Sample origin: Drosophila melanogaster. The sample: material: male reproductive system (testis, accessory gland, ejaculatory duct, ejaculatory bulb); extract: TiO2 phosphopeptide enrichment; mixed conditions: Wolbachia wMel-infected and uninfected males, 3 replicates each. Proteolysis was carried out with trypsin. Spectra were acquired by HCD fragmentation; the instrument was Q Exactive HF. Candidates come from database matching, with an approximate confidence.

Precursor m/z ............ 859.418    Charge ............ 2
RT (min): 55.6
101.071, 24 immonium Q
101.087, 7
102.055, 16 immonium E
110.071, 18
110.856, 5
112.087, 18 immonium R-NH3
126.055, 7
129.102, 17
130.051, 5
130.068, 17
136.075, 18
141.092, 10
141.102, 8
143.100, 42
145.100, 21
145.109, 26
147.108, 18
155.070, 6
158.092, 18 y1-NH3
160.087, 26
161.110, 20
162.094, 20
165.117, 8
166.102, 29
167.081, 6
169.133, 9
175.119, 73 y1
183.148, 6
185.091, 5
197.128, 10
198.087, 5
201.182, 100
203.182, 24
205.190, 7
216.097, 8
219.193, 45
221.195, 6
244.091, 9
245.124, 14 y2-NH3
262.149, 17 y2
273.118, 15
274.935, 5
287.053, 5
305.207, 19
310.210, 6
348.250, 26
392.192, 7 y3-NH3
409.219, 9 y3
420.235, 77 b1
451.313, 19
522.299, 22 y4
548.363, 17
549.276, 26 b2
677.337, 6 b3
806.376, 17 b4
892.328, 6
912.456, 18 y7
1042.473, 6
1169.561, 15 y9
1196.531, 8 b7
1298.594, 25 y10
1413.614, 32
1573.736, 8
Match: (+304.21)-DEQEFNEIFSR
How sure: high, 99%
Close rivals: n/a
PTMs: an iTRAQ 8-plex tag on the N-terminus
Monoisotopic mass: 1716.8262 Da
Explained intensity: 36%
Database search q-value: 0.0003
Source protein: Lectin30A (lectin-30A, Q6GV01)
Residues: 142-152
Taxon: Drosophila melanogaster